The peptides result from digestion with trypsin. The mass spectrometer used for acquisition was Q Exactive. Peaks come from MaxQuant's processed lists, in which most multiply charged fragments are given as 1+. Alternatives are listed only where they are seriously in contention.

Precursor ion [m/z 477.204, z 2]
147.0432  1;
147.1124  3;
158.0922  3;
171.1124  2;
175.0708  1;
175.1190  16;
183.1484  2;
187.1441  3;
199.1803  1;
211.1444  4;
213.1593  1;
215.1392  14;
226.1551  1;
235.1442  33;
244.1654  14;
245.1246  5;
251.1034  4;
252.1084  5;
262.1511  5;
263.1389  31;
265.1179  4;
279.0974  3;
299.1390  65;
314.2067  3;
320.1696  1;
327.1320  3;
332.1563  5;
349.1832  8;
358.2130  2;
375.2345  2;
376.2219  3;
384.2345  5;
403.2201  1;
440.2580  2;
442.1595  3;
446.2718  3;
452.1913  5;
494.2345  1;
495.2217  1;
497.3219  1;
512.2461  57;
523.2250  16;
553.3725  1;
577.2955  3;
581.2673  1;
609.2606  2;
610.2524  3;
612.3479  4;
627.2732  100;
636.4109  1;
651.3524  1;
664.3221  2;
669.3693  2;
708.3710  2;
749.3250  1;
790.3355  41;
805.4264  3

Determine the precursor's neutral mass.
M = (m/z − 1.00728) × 2 = 952.393 Da.

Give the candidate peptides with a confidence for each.
YYDYSSR
Certainty: near certain

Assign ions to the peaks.
- y(5), 627.27
- a(2), 299.14
- y(4), 512.25
- y(6), 790.34
- y(1), 175.12
- y(3), 349.18
- y(2)-NH3, 245.12
- y(2), 262.15
- y(3)-NH3, 332.16
- internal YS, 251.10
- b(2), 327.13
- y(5)-NH3, 610.25
- y(1)-NH3, 158.09
- internal YD, 279.10
- b(3), 442.16
- y(5)-H2O, 609.26
- internal SS, 175.07
- y(4)-NH3, 495.22
- y(4)-H2O, 494.23

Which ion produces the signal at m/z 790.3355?
The annotation at m/z 790.3355 is y(6), which stands for the last 6 residues (YDYSSR), charge 1+.

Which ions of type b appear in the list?
b2 and b3.

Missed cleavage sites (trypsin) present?
No, none.